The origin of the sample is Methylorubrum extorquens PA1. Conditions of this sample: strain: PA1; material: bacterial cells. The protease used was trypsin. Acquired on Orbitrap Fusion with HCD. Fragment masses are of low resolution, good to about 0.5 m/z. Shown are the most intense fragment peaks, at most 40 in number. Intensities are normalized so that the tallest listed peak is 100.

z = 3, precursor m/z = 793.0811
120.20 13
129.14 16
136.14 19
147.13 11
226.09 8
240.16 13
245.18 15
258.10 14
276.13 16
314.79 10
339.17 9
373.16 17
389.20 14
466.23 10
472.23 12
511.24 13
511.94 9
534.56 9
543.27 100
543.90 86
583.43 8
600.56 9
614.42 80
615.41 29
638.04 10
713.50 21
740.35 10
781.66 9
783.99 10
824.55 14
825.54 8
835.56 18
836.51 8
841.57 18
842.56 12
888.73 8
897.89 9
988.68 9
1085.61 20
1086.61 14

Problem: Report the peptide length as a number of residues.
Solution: A total of 20 residues.

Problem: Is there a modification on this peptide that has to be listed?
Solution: Yes. Mods: oxidation on M13.

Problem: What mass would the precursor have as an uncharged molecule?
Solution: Subtract 1.00728 from the m/z and multiply the result by 3: 2376.221 Da.

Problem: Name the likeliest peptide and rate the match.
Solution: QKLIEQFGYANPM(+15.99)QVPQIEK
ID confidence: confident, 99%

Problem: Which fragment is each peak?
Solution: 147.13 y1; 276.13 y2; 389.20 y3; 614.42 y5; 713.50 y6; 841.57 y7; 988.68 y8; 1085.61 y9; 543.27 y9(2+); 600.56 y10(2+); 740.35 b6; 258.10 y2-H2O; 240.16 b2-NH3; 638.04 b11-H2O(2+); 129.14 y1-H2O or b2(2+); 120.20 immonium F; 136.14 immonium Y; 615.41 y5 iso1; 842.56 y7 iso1; 1086.61 y9 iso1

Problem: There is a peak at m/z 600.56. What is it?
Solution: m/z 600.56 represents y10(2+), namely the last 10 residues (NPMQVPQIEK), charge 2+.

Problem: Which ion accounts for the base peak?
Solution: For m/z 543.27, the assignment is y9(2+): the last 9 residues (PMQVPQIEK), charge 2+.

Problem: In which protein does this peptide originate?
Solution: Large ribosomal subunit protein uL5 (rplE, A0A1S1P4W9), residues 23 to 42.

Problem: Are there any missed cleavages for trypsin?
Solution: n = 1; after K2.